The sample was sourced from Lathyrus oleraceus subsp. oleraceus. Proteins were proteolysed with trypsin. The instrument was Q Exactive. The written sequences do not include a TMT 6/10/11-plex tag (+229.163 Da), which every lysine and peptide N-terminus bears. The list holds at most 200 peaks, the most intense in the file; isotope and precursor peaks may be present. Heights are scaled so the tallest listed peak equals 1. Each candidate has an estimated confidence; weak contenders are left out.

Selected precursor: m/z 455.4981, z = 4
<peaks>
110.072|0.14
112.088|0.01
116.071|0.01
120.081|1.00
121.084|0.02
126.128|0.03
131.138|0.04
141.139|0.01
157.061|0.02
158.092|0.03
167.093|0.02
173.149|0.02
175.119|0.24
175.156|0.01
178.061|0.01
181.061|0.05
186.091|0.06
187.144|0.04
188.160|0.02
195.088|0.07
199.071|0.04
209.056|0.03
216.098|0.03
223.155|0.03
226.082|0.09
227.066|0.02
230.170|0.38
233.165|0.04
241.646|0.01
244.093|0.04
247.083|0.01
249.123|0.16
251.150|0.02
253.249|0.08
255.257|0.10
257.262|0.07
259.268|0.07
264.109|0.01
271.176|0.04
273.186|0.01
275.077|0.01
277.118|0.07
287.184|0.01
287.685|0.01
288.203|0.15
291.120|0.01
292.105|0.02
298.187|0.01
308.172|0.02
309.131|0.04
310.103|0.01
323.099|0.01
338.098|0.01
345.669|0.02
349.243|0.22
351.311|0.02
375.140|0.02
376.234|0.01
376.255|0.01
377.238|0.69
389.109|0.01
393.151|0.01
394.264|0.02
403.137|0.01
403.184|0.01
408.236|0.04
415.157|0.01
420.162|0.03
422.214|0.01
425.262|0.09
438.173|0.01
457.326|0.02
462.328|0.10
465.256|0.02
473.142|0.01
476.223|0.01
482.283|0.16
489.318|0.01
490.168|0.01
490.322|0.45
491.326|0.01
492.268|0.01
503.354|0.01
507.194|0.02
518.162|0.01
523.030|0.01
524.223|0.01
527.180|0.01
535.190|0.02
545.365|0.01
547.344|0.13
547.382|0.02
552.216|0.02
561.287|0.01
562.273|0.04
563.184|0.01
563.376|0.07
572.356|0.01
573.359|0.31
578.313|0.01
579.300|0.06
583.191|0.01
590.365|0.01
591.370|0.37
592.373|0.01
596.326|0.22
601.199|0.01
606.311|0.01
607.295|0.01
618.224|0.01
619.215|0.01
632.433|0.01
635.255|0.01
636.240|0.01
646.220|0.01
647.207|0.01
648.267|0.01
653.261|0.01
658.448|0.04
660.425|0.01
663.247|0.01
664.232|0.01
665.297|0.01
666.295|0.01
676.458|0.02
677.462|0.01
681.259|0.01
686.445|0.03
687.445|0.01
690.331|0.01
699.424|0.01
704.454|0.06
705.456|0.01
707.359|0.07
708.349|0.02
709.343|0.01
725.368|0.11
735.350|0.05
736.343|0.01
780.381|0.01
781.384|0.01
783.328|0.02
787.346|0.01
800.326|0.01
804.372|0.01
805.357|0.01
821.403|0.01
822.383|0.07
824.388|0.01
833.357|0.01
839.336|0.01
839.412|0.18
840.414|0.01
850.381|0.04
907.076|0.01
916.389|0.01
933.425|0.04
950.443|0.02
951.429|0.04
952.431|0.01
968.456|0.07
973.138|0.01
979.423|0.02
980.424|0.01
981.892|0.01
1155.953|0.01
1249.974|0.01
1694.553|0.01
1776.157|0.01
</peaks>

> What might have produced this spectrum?
FLTLFENENGHIR
Estimated probability: 0.99

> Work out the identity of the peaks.
F immonium = 120.081, b1 = 377.238, b2 = 490.322, tag ion = 230.170, b3 = 591.370, b3-H2O = 573.359, y1 = 175.119, y5 = 596.326, a1 = 349.243, y7 = 839.412, int FE-CO = 249.123, y4 = 482.283, y2 = 288.203, H immonium = 110.072, y6 = 725.368, a2 = 462.328, int EN-H2O = 226.082, y3 = 425.262, y6-H2O = 707.359, y8 = 968.456, a3 = 563.376, int FE = 277.118, int GH = 195.088, y7-NH3 = 822.383, b4 = 704.454, y5-NH3 = 579.300, int NGH = 309.131, int EN = 244.093, tag reporter = 131.138, y3-NH3 = 408.236, y8-NH3 = 951.429, y2-NH3 = 271.176, tag reporter = 126.128, int EN-CO = 216.098, b4-H2O = 686.445, int HI-CO = 223.155, y1-NH3 = 158.092, a4 = 676.458, y8-H2O = 950.443, int HI = 251.150, y4-NH3 = 465.256, F immonium isotope = 121.084, int GH-CO = 167.093, int GHI = 308.172, y4^2+ = 241.646, int ENGH = 438.173, R-NH3 immonium = 112.088, int NGHI = 422.214, y7 isotope = 840.414, int NENG = 415.157, y7-H2O = 821.403, y8-NH3^2+ = 476.223, b4-H2O isotope = 687.445, b3 isotope = 592.373, y8-NH3 isotope = 952.431, b4 isotope = 705.456, a4 isotope = 677.462, b2 isotope = 491.326

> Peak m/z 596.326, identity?
m/z 596.326 is due to y5, that is, the last 5 residues (NGHIR), charge 1+.

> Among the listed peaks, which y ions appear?
y1, y2, y3, y4, y5, y6, y7 and y8.